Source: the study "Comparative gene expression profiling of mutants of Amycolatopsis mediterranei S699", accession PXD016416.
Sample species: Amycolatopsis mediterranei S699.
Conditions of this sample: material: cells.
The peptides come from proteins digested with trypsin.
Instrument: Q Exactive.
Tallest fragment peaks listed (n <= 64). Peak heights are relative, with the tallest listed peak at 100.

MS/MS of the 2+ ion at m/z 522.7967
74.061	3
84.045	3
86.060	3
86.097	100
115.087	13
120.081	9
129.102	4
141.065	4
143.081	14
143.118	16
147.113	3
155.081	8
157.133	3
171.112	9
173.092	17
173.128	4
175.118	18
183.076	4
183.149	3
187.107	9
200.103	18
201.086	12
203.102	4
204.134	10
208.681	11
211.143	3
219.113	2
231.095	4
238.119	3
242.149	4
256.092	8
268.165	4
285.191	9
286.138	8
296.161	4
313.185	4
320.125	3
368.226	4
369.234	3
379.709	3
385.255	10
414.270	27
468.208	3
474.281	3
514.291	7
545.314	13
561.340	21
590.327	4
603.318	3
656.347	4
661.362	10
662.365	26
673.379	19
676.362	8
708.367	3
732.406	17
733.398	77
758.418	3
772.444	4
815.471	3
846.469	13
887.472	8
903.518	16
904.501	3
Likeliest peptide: AAGLAFEPLR - secure
Modified residues: none; Mass error: +2.4 ppm; Intensity explained: 36%; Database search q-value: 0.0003; Protein match: Condensation domain-containing protein involved in non-ribosomal peptide synthesis (RAM_31960, A0A9R0UBM4); Species: Amycolatopsis mediterranei
Peak annotations:
* 84.045 = immonium E-H2O
* 86.097 = immonium L/I
* 115.087 = a2
* 120.081 = immonium F
* 143.081 = b2
* 175.118 = y1
* 200.103 = b3
* 242.149 = internal-AGL
* 285.191 = a4
* 313.185 = b4
* 368.226 = y3-NH3
* 385.255 = y3
* 514.291 = y4
* 661.362 = y5
* 732.406 = y6
Likely also present: EALGDFPLGK [z=2] - y1 147.113, b2 201.086, y2 204.134, y4 414.270, y5 561.340, y6 676.362, y8 846.469